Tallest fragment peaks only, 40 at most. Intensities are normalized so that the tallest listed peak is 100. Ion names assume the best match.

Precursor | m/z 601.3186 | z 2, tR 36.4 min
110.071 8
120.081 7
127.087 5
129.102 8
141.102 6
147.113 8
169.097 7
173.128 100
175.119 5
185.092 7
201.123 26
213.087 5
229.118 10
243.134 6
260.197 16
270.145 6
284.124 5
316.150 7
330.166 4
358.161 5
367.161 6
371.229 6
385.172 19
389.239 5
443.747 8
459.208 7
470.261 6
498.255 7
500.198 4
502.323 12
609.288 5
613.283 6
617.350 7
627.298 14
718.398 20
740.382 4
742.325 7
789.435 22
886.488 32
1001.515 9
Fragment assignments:
147.113 → y1
260.197 → y2
389.239 → y3
502.323 → y4
617.350 → y5
718.398 → y6
789.435 → y7
886.488 → y8
443.747 → y8++
1001.515 → y9
201.123 → b2
316.150 → b3
129.102 → y1-H2O
371.229 → y3-H2O
173.128 → a2
141.102 → PA-CO internal
169.097 → PA internal
185.092 → DP-CO internal
213.087 → DP internal
229.118 → LD internal
243.134 → LE internal
270.145 → PAT internal
284.124 → DPA internal
330.166 → TDL internal
358.161 → DLE internal
385.172 → DPAT internal
459.208 → TDLE internal
498.255 → PATDL internal
627.298 → PATDLE internal
Call: SLDPATDLELK (99%)
Modifications: none; Elemental formula: C52H88N12O20; Intensity explained: 86%; Protein: Transferrin-like domain-containing protein (O3P69_000894, A0AAW0UVA1); Protein positions: 221-231; Taxon: Scylla paramamosain; Neutral mass: 1200.623 Da; Peptide ends: one end was not made by the enzyme; Residues the ladder does not order: S1-L2

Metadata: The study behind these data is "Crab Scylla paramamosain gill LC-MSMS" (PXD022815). The sample comes from Scylla paramamosain. Protein digestion was performed with trypsin. The measurements used Orbitrap Fusion Lumos as the mass spectrometer and HCD for fragmentation.